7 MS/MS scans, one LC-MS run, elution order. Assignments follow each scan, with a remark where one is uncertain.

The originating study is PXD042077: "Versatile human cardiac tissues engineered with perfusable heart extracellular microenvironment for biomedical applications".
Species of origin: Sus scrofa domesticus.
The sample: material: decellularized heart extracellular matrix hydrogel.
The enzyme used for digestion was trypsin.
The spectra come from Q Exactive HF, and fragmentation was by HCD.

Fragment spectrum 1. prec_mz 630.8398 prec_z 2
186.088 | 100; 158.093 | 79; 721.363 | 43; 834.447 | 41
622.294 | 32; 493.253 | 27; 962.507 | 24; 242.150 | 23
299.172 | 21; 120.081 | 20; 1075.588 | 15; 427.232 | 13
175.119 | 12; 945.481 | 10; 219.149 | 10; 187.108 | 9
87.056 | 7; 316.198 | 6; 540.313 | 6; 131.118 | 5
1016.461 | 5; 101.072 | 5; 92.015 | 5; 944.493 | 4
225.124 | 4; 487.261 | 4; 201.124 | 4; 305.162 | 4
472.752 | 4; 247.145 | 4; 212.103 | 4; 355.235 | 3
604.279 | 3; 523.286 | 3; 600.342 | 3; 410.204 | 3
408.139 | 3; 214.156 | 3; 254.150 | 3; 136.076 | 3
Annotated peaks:
87.056: a1
101.072: imm. Q
120.081: imm. F
158.093: a2
175.119: y1
186.088: b2
214.156: int. LQ-CO
242.150: int. LQ
299.172: b3
305.162: y2-NH3
355.235: int. LQL
410.204: b4-NH3
427.232: b4
472.752: y8-H2O 2+
493.253: y4
523.286: b5-NH3
540.313: b5
604.279: y5-H2O
622.294: y5
721.363: y6
834.447: y7
944.493: y8-H2O
945.481: y8-NH3
962.507: y8
1075.588: y9
What it could be:
* (+57.02)-GALQLVEGNFR	medium, 65%
* something else	very low, 35%

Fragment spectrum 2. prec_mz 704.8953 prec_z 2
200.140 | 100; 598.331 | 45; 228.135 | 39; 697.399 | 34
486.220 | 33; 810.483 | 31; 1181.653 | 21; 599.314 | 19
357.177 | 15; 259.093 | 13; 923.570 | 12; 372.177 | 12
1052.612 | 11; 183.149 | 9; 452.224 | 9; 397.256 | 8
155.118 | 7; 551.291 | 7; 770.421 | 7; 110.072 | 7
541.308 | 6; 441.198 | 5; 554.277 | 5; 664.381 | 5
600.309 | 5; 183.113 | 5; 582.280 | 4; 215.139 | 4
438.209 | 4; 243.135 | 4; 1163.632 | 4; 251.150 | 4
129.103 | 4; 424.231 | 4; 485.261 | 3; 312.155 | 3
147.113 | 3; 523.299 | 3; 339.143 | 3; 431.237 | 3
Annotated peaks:
110.072: imm. H
129.103: y1-H2O
147.113: y1
200.140: a2
215.139: int. LE-CO
228.135: b2
243.135: int. LE
251.150: int. HL
259.093: int. EE
339.143: int. GGSH
357.177: b3
372.177: int. LEE
397.256: y3
485.261: int. LEEL
486.220: b4
523.299: y5-H2O
541.308: y5
598.331: y6
697.399: y7
810.483: y8
923.570: y9
1052.612: y10
1163.632: y11-H2O
1181.653: y11
What it could be:
* (+57.02)-GLEELLVGGSHLK	medium, 65%
* something else	very low, 35%

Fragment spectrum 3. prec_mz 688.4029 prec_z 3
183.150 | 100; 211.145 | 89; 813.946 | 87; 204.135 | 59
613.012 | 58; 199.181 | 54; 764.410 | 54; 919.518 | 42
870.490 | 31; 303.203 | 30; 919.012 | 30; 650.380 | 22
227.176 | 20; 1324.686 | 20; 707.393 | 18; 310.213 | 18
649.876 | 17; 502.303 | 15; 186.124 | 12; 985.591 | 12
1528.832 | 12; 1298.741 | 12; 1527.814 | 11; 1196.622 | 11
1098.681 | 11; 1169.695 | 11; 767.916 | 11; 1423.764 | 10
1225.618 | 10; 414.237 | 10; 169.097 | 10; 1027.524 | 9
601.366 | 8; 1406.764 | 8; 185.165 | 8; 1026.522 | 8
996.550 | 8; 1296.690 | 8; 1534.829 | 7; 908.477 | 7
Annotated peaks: nothing assigned
What it could be: not identified

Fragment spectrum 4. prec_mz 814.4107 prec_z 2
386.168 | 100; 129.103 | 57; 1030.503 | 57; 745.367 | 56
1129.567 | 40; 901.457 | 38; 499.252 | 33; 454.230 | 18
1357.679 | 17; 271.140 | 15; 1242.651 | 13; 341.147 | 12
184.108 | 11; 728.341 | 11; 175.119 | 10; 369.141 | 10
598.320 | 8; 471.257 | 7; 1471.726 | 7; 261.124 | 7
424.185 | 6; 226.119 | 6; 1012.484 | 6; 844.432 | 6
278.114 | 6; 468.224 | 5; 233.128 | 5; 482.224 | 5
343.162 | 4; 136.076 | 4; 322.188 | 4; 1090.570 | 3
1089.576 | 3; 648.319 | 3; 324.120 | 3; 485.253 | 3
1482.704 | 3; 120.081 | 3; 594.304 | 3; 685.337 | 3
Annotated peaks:
120.081: imm. F
129.103: a1
136.076: imm. Y
175.119: y1
233.128: int. PY-CO
261.124: int. PY
271.140: b2
322.188: y2
343.162: int. NDL
369.141: b3-NH3
386.168: b3
424.185: int. PYY
468.224: y3-NH3
471.257: a4
482.224: b4-NH3
485.253: y3
499.252: b4
598.320: b5
648.319: y4
728.341: y5-NH3
745.367: y5
844.432: y6
901.457: y7
1012.484: y8-H2O
1030.503: y8
1129.567: y9
1242.651: y10
1357.679: y11
1471.726: y12
What it could be:
* (+57.02)-VNDLVEGVPYYFR	fairly high, 85%
* something else	very low, 15%
Precursor error: +1.6 ppm
Explained intensity: 88%
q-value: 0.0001

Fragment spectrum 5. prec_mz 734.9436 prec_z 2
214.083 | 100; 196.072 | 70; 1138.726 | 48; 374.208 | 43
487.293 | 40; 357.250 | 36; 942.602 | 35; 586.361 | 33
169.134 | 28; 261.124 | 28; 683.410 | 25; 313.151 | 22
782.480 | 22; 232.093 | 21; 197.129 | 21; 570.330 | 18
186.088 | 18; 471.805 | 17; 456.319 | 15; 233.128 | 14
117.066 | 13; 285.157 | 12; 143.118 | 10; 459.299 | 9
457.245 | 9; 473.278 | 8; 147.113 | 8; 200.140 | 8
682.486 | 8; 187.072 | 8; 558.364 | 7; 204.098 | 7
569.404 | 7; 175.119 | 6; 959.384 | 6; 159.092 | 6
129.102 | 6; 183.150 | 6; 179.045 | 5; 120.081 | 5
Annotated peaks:
117.066: a1
129.102: y1-H2O
147.113: y1
169.134: int. VP-CO
197.129: int. VP
204.098: a2
214.083: b2-H2O
232.093: b2
233.128: int. PY-CO
261.124: int. PY
313.151: b3-H2O
357.250: y3
374.208: int. PYI
456.319: y4
457.245: int. PVPY
471.805: y8 2+
473.278: int. VPYI
487.293: int. PYII
569.404: y5
570.330: int. PVPYI
586.361: int. PYIIV
682.486: y6
683.410: int. PVPYII
942.602: y8
1138.726: y10
What it could be:
* (+57.02)-SSVPVPYIIVPLK	medium, 65%
* something else	very low, 35%

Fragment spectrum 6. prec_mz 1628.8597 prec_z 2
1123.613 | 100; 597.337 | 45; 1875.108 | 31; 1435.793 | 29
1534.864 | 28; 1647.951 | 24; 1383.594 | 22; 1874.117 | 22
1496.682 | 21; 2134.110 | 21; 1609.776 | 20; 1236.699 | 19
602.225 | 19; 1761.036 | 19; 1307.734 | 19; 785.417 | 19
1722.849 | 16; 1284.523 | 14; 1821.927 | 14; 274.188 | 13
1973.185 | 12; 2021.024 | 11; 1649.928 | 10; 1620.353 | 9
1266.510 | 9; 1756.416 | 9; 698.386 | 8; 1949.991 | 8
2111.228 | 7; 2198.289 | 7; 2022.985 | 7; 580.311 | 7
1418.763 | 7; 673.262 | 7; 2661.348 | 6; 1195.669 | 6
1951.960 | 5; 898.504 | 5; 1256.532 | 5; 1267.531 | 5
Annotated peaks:
274.188: y2
580.311: y5-NH3
597.337: y5
602.225: b6
673.262: b7
698.386: y6
785.417: y7
898.504: y8
1123.613: y10
1236.699: y11
1256.532: a13
1266.510: b13-H2O
1284.523: b13
1307.734: y12
1383.594: b14
1418.763: y13-NH3
1435.793: y13
1496.682: b15
1534.864: y14
1609.776: b16
1620.353: prec-NH3 2+
1647.951: y15
1722.849: b17
1761.036: y16
1821.927: b18
1874.117: y17
1875.108: y17 isotope
1949.991: b19
1973.185: y18
2021.024: b20
2134.110: b21
What it could be:
* C(+39.99)TATNAAGTTQSHVLLLVQALPQISTPPEVR	medium, 70%
* something else	very low, 30%

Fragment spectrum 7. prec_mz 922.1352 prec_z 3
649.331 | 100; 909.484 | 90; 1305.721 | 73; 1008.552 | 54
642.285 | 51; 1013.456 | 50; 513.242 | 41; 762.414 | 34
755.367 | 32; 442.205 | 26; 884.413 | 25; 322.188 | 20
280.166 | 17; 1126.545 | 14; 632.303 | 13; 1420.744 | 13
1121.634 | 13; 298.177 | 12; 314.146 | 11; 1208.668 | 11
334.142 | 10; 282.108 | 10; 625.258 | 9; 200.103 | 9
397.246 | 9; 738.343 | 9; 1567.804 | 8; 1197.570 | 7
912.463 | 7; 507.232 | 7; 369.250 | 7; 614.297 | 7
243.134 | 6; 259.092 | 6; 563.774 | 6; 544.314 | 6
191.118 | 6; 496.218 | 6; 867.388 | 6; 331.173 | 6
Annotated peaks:
200.103: b2
243.134: int. EL
259.092: int. EE
280.166: int. PSL-H2O
298.177: int. PSL
314.146: b3
322.188: y2
334.142: int. AFD
397.246: int. PSLV
442.205: b4
496.218: b5-NH3
513.242: b5
544.314: int. PSLVF
625.258: b6-NH3
632.303: y5-NH3
642.285: b6
649.331: y5
738.343: b7-NH3
755.367: b7
762.414: y6
867.388: b8-NH3
884.413: b8
909.484: y7
1008.552: y8
1013.456: b9
1121.634: y9
1126.545: b10
1197.570: b11
1208.668: y10
1305.721: y11
1420.744: y12
1567.804: y13
What it could be:
* (+57.02)-AANQAELEEIAFDPSLVFIPTEFR	medium, 70%
* something else	very low, 30%